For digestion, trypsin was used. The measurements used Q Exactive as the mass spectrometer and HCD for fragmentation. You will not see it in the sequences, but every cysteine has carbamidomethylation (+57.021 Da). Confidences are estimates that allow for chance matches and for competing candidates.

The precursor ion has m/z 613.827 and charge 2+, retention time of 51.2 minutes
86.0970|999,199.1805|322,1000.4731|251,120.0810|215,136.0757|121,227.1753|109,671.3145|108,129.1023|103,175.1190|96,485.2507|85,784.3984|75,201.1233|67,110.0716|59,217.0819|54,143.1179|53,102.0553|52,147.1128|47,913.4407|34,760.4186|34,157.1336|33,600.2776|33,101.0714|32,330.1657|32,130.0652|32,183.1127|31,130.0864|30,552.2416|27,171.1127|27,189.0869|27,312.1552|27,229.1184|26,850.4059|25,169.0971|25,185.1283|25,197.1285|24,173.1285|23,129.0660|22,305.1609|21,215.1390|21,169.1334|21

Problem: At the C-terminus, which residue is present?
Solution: R = arginine.

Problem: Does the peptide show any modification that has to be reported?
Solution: No reportable modification.

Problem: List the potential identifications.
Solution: LLSEIADYFR
How sure: confident
Alternatives: none found

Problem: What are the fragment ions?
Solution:
y1 175.1190
y3 485.2507
y4 600.2776
y5 671.3145
y6 784.3984
y7 913.4407
y8 1000.4731
b2 227.1753
y2-NH3 305.1609
a2 199.1805
int. IA-CO 157.1336
int. LS-CO 173.1285
int. LS-H2O 183.1127
int. IA 185.1283
int. SE-CO 189.0869
int. LS 201.1233
int. SE 217.0819
int. LSE-H2O 312.1552
int. LSE 330.1657
imm(L/I) 86.0970
imm(E) 102.0553
imm(F) 120.0810
imm(Y) 136.0757

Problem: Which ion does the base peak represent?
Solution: The peak at m/z 86.0970 belongs to imm(L/I), i.e. the immonium ion of leucine or isoleucine.